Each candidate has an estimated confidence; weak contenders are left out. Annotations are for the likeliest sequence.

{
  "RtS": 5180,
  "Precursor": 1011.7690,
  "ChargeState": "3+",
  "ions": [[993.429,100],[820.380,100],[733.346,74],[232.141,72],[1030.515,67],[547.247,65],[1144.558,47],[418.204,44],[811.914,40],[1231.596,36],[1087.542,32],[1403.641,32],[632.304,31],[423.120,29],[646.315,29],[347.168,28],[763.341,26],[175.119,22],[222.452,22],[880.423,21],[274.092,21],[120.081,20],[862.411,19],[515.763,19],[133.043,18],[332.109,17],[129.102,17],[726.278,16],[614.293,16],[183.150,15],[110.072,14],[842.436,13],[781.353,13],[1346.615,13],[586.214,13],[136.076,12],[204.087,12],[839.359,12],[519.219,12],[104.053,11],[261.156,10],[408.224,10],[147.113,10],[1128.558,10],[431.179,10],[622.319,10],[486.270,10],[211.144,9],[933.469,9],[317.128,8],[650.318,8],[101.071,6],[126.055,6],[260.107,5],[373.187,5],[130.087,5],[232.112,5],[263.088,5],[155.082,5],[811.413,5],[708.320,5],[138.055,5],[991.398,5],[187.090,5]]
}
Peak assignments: y8 820.380, y7 733.346, y2 232.141, y10 1030.515, y5 547.247, y12 1144.558, y4 418.204, y13 1231.596, y11 1087.542, y15 1403.641, b3 423.120, y6 646.315, y3 347.168, y1 175.119, imm. F 120.081, y10 2+ 515.763, imm. C(cam) 133.043, b6 726.278, internal PL-CO 183.150, y14 1346.615, b7 839.359, imm. M 104.053, internal PL 211.144, y9 933.469, internal C(cam)VG 317.128, imm. Q 101.071, internal C(cam)V 260.107, internal C(cam)V-CO 232.112, b2 263.088, internal GP 155.082
Proposed sequence: MMC(cam)VGFLSGGVDSC(cam)QGDSGGPLSSVEADGR picked at isotope +1 [90%]
Modified residues: carbamidomethylation on C3 and carbamidomethylation on C14 | Chemical formula: C121H194N36O47S4 | Bond coverage: 19 of 29 | From protein: Suppressor of tumorigenicity 14 protein (ST14, Q9Y5Y6) | Residues: 788-817 | Taxon: Homo sapiens | Neutral mass: 3032.285 Da (M+1 peak)

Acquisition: The sample material stems from Homo sapiens. Experimental condition: material: bladder tissue; method: LC-MS/MS, Q Exactive HF. For digestion, trypsin was used. Fragmentation was done with HCD.